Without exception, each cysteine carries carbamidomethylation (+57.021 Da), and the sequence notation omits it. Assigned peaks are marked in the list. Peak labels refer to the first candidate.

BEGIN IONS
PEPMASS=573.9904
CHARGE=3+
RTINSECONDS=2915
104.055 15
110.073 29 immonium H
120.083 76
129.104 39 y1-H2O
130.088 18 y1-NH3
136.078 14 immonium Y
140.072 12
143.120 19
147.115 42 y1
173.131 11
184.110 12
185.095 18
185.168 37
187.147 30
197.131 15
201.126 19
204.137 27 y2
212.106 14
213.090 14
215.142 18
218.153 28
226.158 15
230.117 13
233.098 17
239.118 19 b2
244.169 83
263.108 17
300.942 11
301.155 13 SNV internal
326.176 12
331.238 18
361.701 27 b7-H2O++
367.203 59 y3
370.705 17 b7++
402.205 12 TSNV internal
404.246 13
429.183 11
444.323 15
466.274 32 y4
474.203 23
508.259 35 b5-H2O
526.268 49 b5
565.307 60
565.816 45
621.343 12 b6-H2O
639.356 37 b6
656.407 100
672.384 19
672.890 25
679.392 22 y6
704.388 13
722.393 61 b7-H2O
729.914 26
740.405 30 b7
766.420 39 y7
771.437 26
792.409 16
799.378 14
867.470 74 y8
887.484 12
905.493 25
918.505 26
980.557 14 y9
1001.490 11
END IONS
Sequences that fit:
1. HTTSVLTITSNVVYGK 0.99
Calculated mass: 1718.9203 Da; Backbone bonds with an ion: 11 of 15; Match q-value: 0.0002; Precursor neutral mass: 1718.949 Da; Residues whose order the peaks leave open: H1-T2, T3-V5, N11-V12

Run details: Sample details: material: bacterial cells; medium: meat simulation medium; time: exponential growth phase. Proteolysis: trypsin. Spectra were recorded on Q Exactive HF-X using HCD fragmentation.